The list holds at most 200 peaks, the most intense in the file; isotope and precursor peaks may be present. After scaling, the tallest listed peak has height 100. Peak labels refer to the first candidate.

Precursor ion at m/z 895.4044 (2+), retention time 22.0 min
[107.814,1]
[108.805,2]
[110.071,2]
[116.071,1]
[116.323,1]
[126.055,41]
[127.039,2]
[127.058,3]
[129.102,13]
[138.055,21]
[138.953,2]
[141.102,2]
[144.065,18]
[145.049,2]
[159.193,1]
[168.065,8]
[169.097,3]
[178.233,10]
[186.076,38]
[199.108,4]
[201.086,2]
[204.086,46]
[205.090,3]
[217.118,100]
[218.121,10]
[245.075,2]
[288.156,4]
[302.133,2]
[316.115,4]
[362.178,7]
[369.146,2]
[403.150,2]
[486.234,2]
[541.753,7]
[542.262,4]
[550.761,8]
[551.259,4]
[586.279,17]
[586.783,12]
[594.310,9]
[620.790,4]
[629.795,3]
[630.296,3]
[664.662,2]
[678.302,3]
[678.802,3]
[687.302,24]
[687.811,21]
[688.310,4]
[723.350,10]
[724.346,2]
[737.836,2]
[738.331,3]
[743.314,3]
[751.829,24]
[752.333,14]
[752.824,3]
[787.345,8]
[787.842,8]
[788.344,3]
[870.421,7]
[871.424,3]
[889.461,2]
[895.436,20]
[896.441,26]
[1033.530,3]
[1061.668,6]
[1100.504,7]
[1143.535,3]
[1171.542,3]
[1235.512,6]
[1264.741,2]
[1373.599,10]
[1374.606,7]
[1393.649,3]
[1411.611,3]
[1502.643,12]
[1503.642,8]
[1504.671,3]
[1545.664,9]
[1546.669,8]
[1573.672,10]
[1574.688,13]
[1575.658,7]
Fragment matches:
217.118,y2+
288.156,y3+
594.310,b5+
723.350,b6+
870.421,b7+
486.234,b8++
1100.504,b9+
550.761,b9++
1171.542,b10+
586.279,b10++
629.795,b11++
1373.599,b12+
687.302,b12++
1502.643,b13+
751.829,b13++
1573.672,b14+
787.345,b14++
199.108,y2-H2O+
541.753,b9-H2O++
620.790,b11-H2O++
678.302,b12-H2O++
678.802,b12-NH3++
743.314,b13-NH3++
141.102,int. AP-CO
169.097,int. AP
201.086,int. EA
245.075,int. DE
302.133,int. TEA
316.115,int. DEA
110.071,immonium H
218.121,y2+ isotope
551.259,b9++ isotope
586.783,b10++ isotope
630.296,b11++ isotope
752.333,b13++ isotope
787.842,b14++ isotope
788.344,b14++ 2nd isotope
871.424,b7+ isotope
1374.606,b12+ isotope
1503.642,b13+ isotope
1574.688,b14+ isotope
Candidate: VRNSHEFTEASDEAPT (99%)
Modified residues: none; Calculated monoisotopic mass: 1788.7915 Da; Precursor error: +1.6 ppm; Bonds covered: 10 of 15; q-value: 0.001; Measured neutral mass: 1788.794 Da

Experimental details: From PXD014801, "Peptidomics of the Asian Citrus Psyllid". Material from Diaphorina citri was analysed. No digest: the peptides were measured without adding a protease. Spectra were acquired on Orbitrap Fusion Lumos.